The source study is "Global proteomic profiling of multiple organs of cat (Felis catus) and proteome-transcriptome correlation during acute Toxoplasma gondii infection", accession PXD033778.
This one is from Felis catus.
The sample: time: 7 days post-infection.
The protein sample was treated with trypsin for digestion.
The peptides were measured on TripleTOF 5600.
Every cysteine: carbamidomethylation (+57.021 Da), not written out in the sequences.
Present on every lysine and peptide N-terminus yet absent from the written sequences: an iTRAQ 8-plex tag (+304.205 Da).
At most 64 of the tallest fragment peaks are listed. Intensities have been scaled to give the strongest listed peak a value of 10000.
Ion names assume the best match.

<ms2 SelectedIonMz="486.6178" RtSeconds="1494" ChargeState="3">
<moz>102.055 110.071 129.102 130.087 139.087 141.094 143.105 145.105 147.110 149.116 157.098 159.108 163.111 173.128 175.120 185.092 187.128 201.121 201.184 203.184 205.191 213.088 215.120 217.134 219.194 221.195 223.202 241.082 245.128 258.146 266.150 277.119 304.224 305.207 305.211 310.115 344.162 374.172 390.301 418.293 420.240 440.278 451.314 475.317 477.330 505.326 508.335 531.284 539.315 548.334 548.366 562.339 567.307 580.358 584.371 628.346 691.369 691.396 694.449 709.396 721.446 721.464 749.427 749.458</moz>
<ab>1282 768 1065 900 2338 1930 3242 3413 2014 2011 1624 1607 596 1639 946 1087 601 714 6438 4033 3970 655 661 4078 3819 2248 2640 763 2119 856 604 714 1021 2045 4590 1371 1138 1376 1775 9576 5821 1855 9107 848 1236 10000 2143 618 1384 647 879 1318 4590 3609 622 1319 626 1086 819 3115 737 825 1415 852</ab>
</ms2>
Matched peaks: [(505.326, "b2"), (418.293, "b1"), (451.314, "y1"), (305.211, "whole tag"), (580.358, "y2"), (709.396, "y3"), (390.301, "a1"), (562.339, "y2-H2O"), (102.055, "imm. E"), (477.330, "a2"), (691.396, "y3-H2O"), (584.371, "b3-H2O")]
Proposed peptide: ISPFEEK
Match confidence: near certain, 99%
Close rivals: none in contention
Formula: C53[13C]14H108N14[15N]2O19
Calculated mass: 1456.8387 Da
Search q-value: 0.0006
From protein: Malate dehydrogenase, mitochondrial (MDH2, K0J107)
Residues: 308-314
Species: Felis catus